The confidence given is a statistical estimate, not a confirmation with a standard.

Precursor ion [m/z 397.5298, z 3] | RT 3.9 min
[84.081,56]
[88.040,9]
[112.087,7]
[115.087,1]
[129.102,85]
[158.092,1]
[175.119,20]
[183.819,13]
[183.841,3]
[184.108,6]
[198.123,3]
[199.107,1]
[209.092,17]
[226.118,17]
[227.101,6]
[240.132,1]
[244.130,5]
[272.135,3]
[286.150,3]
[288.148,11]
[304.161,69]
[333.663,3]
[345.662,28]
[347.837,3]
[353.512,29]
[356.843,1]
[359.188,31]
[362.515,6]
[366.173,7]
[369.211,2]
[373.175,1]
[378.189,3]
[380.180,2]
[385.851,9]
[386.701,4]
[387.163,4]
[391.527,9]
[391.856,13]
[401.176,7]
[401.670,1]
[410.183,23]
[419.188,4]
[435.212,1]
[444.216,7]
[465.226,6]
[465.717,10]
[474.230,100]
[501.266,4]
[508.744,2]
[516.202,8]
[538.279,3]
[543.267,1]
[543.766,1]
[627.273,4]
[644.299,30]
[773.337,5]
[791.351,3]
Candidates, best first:
1. DKKEDRDER (prob. 99%)
Molecular formula: C46H79N17O20 | Theoretical neutral mass: 1189.5687 Da | Explained intensity: 66% | Protein match: Cell division cycle and apoptosis regulator protein 1 (CCAR1, Q8IX12) | Protein's organism: Homo sapiens | Precursor neutral mass: 1189.568 Da
Matched peaks:
[84.081,56] "K-NH3 immonium"
[88.040,9] "a1"
[112.087,7] "R-NH3 immonium"
[115.087,1] "unknown"
[129.102,85] "unknown"
[158.092,1] "y1-NH3"
[175.119,20] "y1"
[183.819,13] "unknown"
[183.841,3] "unknown"
[184.108,6] "unknown"
[198.123,3] "unknown"
[199.107,1] "unknown"
[209.092,17] "unknown"
[226.118,17] "b2-H2O"
[227.101,6] "b2-NH3"
[240.132,1] "unknown"
[244.130,5] "b2"
[272.135,3] "internal-DR"
[286.150,3] "y2-H2O"
[288.148,11] "y4(2+)"
[304.161,69] "y2"
[333.663,3] "unknown"
[345.662,28] "y5(2+)"
[347.837,3] "unknown"
[353.512,29] "unknown"
[356.843,1] "unknown"
[359.188,31] "y8(3+)"
[362.515,6] "unknown"
[366.173,7] "unknown"
[369.211,2] "unknown"
[373.175,1] "internal-KED"
[378.189,3] "b6-NH3(2+)"
[380.180,2] "unknown"
[385.851,9] "unknown"
[386.701,4] "b6(2+)"
[387.163,4] "internal-DRD"
[391.527,9] "parent-H2O(3+)"
[391.856,13] "parent-NH3(3+)"
[401.176,7] "y3-H2O"
[401.670,1] "y6-NH3(2+)"
[410.183,23] "y6(2+)"
[419.188,4] "y3"
[435.212,1] "b7-H2O(2+)"
[444.216,7] "b7(2+)"
[465.226,6] "y7-H2O(2+)"
[465.717,10] "y7-NH3(2+)"
[474.230,100] "y7(2+)"
[501.266,4] "b4"
[508.744,2] "unknown"
[516.202,8] "internal-EDRD"
[538.279,3] "y8(2+)"
[543.267,1] "unknown"
[543.766,1] "unknown"
[627.273,4] "unknown"
[644.299,30] "unknown"
[773.337,5] "unknown"
[791.351,3] "unknown"

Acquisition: Material from Homo sapiens was analysed. Protein digestion was performed with trypsin. MS2 fragmentation method: HCD.